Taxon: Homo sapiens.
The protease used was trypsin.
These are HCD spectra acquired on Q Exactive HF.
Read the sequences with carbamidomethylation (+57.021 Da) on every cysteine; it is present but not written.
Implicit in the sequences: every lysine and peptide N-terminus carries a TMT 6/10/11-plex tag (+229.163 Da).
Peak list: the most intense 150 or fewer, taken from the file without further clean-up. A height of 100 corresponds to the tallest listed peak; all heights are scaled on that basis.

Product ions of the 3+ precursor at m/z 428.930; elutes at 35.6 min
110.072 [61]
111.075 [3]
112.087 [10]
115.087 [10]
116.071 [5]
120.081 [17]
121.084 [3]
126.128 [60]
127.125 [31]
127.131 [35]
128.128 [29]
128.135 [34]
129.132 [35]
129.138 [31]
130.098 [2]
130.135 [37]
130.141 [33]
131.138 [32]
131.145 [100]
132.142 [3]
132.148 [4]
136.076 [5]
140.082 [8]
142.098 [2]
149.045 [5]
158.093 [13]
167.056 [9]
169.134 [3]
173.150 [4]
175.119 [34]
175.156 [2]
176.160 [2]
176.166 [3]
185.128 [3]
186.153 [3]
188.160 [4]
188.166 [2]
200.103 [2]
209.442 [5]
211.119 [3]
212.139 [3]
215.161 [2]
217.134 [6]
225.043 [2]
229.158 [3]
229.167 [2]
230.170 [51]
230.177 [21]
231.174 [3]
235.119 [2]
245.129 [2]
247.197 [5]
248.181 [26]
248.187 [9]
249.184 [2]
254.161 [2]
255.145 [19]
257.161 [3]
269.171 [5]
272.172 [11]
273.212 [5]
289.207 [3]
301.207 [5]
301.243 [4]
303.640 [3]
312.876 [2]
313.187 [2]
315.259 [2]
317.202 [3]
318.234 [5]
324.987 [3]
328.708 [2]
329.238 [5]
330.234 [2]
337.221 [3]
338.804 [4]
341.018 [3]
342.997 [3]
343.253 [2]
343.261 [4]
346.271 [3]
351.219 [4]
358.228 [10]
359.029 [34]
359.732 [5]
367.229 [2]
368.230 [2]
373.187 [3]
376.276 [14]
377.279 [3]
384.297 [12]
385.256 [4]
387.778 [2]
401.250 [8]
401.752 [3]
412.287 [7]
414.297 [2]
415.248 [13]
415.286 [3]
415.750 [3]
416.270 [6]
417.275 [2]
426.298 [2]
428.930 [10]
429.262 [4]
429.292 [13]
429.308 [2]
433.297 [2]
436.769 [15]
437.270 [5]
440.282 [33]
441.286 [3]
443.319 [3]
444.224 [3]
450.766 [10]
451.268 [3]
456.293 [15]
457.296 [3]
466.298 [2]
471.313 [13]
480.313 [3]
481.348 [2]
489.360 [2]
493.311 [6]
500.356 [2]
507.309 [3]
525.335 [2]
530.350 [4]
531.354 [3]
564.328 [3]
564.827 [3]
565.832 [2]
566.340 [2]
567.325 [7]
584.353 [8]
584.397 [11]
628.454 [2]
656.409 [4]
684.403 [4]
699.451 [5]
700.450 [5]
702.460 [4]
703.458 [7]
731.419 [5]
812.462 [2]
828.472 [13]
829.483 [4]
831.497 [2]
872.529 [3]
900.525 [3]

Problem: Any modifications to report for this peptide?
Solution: No, none.

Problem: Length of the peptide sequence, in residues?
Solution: Peptide length = 9 residues.

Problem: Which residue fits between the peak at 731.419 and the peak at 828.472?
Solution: Gap of 97.053 observed, consistent with residue mass 97.053 for proline (P).

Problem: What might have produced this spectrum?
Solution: ARPFQALPR [0.99]

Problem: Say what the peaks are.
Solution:
131.15 reporter
126.13 reporter
230.17 cleaved tag
130.14 reporter
129.13 reporter
127.13 reporter
128.14 reporter
175.12 y1
130.14 reporter
440.28 b2-NH3
131.14 reporter
129.14 reporter
127.13 reporter
128.13 reporter
255.15 y2-NH3
120.08 imm. F
456.29 y4
415.25 b5^2
828.47 y7
158.09 y1-NH3
272.17 y2
428.93 precursor^3
450.77 b6^2
112.09 imm. R-NH3
584.35 y5
567.33 y5-NH3
269.17 b3-NH3^2
273.21 a1
301.21 b1
731.42 y6
829.48 y7 M+1
385.26 y3
429.26 precursor^3 M+1
684.40 b4-NH3
351.22 b4^2
132.15 reporter M+1
872.53 a6
231.17 cleaved tag M+1
507.31 b7^2
415.75 b5^2 M+1
441.29 b2-NH3 M+1
444.22 int. PFQA
457.30 y4 M+1
373.19 int. PFQ
900.53 b6
451.27 b6^2 M+1
121.08 imm. F M+1
229.16 b2^2
132.14 reporter M+1
812.46 b5-NH3
254.16 y2-H2O
313.19 int. QAL